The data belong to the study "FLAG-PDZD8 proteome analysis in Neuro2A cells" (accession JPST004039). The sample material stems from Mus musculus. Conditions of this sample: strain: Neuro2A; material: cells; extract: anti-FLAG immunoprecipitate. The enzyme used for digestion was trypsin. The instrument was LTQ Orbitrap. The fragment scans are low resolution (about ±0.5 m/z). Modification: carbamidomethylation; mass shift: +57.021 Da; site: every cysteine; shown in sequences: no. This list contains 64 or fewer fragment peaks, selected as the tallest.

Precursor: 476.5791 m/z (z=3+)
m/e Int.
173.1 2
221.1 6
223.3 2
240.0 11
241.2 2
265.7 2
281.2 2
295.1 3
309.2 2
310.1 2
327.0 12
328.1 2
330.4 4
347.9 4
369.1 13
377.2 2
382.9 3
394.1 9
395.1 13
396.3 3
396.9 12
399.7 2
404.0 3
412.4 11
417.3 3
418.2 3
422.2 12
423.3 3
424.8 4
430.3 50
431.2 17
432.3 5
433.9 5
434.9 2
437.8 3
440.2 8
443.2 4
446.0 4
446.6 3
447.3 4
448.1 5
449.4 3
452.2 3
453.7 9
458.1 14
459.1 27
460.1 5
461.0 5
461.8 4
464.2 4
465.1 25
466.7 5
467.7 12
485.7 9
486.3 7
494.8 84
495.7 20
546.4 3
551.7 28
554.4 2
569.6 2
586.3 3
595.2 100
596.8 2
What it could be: {"(-17.03)-QQSLEAEEAKRR": "very high, 99%"}
Modifications: cyclisation to pyroglutamate on the N-terminus; Formula: C58H98N20O22; Precursor mass error: -0.7 ppm; Explained intensity: 59%; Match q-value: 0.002; Protein match: Drebrin (Dbn1, Q9QXS6); Location: 239-250; Species: Mus musculus; Order taken from the database: Q1-Q2, E7-A9, K10-R12
Fragment matches: y3 = 459.1, y6++ = 395.1, y7++ = 430.3, y8++ = 494.8, y9++ = 551.7, y10++ = 595.2, y10+++ = 396.9, b2 = 240.0, b3 = 327.0, b4 = 440.2, b4-H2O = 422.2, y8-H2O++ or b9++ = 485.7, b4-H2O isotope = 423.3, y3 isotope = 460.1